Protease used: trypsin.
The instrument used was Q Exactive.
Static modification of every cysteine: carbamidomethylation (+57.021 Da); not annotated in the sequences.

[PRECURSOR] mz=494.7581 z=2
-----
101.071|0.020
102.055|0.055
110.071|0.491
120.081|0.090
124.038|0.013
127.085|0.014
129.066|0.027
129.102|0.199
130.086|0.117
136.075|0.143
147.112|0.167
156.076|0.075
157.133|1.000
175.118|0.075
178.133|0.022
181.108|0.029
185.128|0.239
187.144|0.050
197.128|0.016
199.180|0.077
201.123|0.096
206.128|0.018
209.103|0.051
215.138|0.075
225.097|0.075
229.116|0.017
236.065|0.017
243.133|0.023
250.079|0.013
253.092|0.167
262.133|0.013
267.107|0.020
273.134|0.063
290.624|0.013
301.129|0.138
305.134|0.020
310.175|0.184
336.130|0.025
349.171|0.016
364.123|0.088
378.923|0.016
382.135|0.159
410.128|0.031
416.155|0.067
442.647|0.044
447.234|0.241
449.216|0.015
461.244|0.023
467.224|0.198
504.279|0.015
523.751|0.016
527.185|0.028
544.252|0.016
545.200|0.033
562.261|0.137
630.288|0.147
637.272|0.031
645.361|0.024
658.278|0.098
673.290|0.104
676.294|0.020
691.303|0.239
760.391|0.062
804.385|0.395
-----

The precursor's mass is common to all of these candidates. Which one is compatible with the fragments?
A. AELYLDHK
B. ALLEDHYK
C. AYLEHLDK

B - ALLEDHYK. The b and y ions that match come to 1 for A, 7 for B and 1 for C.

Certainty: 99%
Labelled peaks:
ion	m/z
immonium E	102.055
immonium H	110.071
y1-H2O	129.102
y1-NH3	130.086
immonium Y	136.075
y1	147.112
a2	157.133
b2	185.128
internal LE-CO	215.138
internal DH-CO	225.097
internal LE	243.133
internal DH	253.092
internal HY-CO	273.134
internal HY	301.129
y2	310.175
internal EDH-H2O	364.123
internal EDH	382.135
internal DHY	416.155
y3	447.234
y4-H2O	544.252
internal EDHY	545.200
y4	562.261
y5-H2O	673.290
y5	691.303
y6	804.385